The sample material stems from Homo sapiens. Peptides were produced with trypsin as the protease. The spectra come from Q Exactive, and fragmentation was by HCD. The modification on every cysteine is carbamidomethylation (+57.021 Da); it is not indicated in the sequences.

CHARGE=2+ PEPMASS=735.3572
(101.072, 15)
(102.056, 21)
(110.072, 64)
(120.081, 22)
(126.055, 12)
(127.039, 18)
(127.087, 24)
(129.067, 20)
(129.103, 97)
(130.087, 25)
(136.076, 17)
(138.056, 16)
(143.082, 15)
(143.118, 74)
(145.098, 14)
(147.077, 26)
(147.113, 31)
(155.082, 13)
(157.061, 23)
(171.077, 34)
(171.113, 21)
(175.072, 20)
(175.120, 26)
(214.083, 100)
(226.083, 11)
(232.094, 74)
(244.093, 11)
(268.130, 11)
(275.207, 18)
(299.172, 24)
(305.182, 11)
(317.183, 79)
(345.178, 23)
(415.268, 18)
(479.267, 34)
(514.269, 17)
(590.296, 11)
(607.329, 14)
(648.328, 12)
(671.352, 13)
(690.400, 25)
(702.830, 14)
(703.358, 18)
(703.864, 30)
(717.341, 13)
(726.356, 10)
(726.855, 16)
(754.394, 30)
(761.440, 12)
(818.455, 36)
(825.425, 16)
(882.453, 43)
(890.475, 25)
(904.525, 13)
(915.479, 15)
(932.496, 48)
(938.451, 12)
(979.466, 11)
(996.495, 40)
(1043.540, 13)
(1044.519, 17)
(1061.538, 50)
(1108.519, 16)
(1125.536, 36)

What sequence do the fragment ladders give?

Converting the precursor at m/z 735.3572 (2+) to neutral mass gives 1468.700 Da.

y ladder as read from the C-terminus, with water plus a proton (19.018) as the base:
y1 147.113: +128.095 = K
y2 275.207: +128.094 = K
y4 479.267: +204.060 = a gap that fits G + M(+15.99) (order open)
y5 607.329: +128.062 = Q
y6 754.394: +147.065 = F
y7 825.425: +71.031 = A
y8 882.453: +57.028 = G
y9 996.495: +114.042 = N
y10 1125.536: +129.041 = E
The gap from the last y ion to the whole peptide (MH+) is 344.17, which corresponds to a gap, left open

Take a proton (1.007) as the start and read the b series from the N-terminus:
b2 175.072: +174.065 = maybe S + S
b3 232.094: +57.022 = G
b4 345.178: +113.084 = L/I

What the steps support is [174.065]GLENGAFQ[204.060]KK; they leave the rest open. Each L may be isoleucine.

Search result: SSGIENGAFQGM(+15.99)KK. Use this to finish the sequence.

174.065 = SS (calculated 174.064)
204.060 = GM(+15.99) (calculated 204.057)
Total: 1468.698 Da calculated, 1468.700 Da from the precursor.

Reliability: 0.99
What each peak is: 101.072 -> Imm-Q | 102.056 -> Imm-E | 120.081 -> Imm-F | 129.103 -> y1-H2O | 130.087 -> y1-NH3 | 147.077 -> a2 | 147.113 -> y1 | 157.061 -> b2-H2O | 175.072 -> b2 | 214.083 -> b3-H2O | 232.094 -> b3 | 275.207 -> y2 | 317.183 -> a4 | 345.178 -> b4 | 415.268 -> y4-CH4SO | 479.267 -> y4 | 590.296 -> y5-NH3 | 607.329 -> y5 | 648.328 -> y12²⁺ | 690.400 -> y6-CH4SO | 703.358 -> precursor-CH4SO²⁺ | 703.864 -> precursor-CH4SO²⁺ isotope | 726.356 -> precursor-H2O²⁺ | 726.855 -> precursor-H2O²⁺ isotope | 754.394 -> y6 | 818.455 -> y8-CH4SO | 825.425 -> y7 | 882.453 -> y8 | 932.496 -> y9-CH4SO | 979.466 -> y9-NH3 | 996.495 -> y9 | 1061.538 -> y10-CH4SO | 1108.519 -> y10-NH3 | 1125.536 -> y10